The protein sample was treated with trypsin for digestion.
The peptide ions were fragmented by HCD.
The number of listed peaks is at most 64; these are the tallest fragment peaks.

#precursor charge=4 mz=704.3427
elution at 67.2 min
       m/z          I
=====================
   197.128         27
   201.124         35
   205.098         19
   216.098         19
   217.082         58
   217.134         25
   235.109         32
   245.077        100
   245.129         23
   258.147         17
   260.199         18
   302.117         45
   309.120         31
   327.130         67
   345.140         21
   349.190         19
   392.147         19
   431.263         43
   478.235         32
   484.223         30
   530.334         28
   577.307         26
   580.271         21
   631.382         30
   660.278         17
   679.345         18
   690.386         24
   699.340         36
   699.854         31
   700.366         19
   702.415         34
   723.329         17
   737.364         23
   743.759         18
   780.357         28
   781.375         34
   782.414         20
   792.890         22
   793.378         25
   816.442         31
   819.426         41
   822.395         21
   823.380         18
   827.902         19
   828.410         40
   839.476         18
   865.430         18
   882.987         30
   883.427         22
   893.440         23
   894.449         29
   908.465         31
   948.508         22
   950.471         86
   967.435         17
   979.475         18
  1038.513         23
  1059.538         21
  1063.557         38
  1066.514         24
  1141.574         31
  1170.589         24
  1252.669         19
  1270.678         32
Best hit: DEFSPFWNDVAHVPAGQTNATVGNLK
Estimated probability: 90%
Formula: C126H184N34O40; Theoretical neutral mass: 2813.3409 Da; Mass error: +0.3 ppm; Bond coverage: 9 of 25; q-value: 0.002; Neutral mass: 2813.342 Da
Peak identities: 217.082 = a_2; 245.077 = b_2; 258.147 = internal TVG; 260.199 = y_2; 392.147 = b_3; 431.263 = y_4; 530.334 = y_5; 631.382 = y_6; 660.278 = internal PFWND; 702.415 = y_7; 816.442 = y_8; 1252.669 = y_13-H2O; 1270.678 = y_13